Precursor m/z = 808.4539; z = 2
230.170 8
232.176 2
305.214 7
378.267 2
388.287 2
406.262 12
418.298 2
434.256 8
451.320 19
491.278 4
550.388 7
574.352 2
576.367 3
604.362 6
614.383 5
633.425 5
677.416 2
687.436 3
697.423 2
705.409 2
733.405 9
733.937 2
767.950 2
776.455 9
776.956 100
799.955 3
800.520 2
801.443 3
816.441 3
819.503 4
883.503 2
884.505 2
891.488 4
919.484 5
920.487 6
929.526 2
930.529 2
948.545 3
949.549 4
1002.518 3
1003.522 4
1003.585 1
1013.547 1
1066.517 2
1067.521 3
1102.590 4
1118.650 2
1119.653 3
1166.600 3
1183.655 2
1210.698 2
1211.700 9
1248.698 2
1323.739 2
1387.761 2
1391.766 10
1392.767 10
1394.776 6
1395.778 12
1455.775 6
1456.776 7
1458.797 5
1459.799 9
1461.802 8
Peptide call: (tmtpro)-EGIEWM(ox)VK(tmtpro) (high, 99%)
Share of listed intensity explained: 34%; Bonds covered: 7 of 7; Protein match: ADP-ribosylation factor-related protein 1 (ARFRP1, Q13795); Residues: 178-185; Species: Homo sapiens
Labelled peaks: 305.214 -> whole tag, 406.262 -> a(1), 434.256 -> b(1), 451.320 -> y(1), 491.278 -> b(2), 550.388 -> y(2), 576.367 -> a(3), 604.362 -> b(3), 633.425 -> y(3)-CH4SO, 697.423 -> y(3), 705.409 -> a(4), 733.405 -> b(4), 776.455 -> precursor-CH4SO++, 819.503 -> y(4)-CH4SO, 883.503 -> y(4), 891.488 -> a(5), 919.484 -> b(5), 920.487 -> b(5) 13C, 948.545 -> y(5)-CH4SO, 1002.518 -> b(6)-CH4SO, 1003.522 -> b(6)-CH4SO 13C, 1066.517 -> b(6), 1067.521 -> b(6) 13C, 1118.650 -> y(7)-CH4SO, 1119.653 -> y(7)-CH4SO 13C

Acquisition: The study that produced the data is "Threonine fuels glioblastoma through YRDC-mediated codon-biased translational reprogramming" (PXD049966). This sample is of Homo sapiens origin. Cell pellets lysed in NP-40 buffer with protease and phosphatase inhibitors; 50 µg protein trypsin-digested, TMTpro labelled, fractionated, and analysed on an Orbitrap Fusion Lumos with MS2 acquisition. Experimental condition: strain: GSC456; material: glioblastoma stem cells; health: glioblastoma; fraction: 04. Digestion enzyme: trypsin. MS2 spectra: HCD, acquired on Orbitrap Fusion Lumos.